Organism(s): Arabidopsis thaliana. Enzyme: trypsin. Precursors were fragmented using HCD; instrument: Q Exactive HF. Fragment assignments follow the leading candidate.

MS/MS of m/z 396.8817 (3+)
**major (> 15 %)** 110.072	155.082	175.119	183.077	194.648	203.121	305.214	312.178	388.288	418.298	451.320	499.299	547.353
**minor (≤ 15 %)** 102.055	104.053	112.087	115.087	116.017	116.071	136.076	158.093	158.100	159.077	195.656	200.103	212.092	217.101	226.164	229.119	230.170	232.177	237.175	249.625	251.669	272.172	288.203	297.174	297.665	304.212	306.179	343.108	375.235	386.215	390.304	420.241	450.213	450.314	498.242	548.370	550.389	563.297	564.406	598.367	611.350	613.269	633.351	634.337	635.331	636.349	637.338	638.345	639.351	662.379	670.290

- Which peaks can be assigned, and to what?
  immonium E (102.055); immonium H (110.072); immonium R-NH3 (112.087); y_1-NH3 (158.093); y_1 (175.119); y_4²⁺ (249.625); tag ion (305.214); y_2 (312.178); a_1 (390.304); b_1 (418.298); y_4 (498.242); a_3 (548.370); y_5 (613.269); y_6 (670.290)

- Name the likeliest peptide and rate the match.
  (tmtpro)-LTGDGEHR
Posterior probability: 99%
Other possibilities: -

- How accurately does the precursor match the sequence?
  Calculated m/z 396.8813 implies an error of +1.1 ppm.

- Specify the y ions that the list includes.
  y1, y2, y4, y5 and y6.

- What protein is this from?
  Enoyl-CoA delta isomerase 1, peroxisomal (ECI1, O04469), residues 15 to 22 (other genes whose proteins hold it: 6).

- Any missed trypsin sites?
  Missed sites: 0.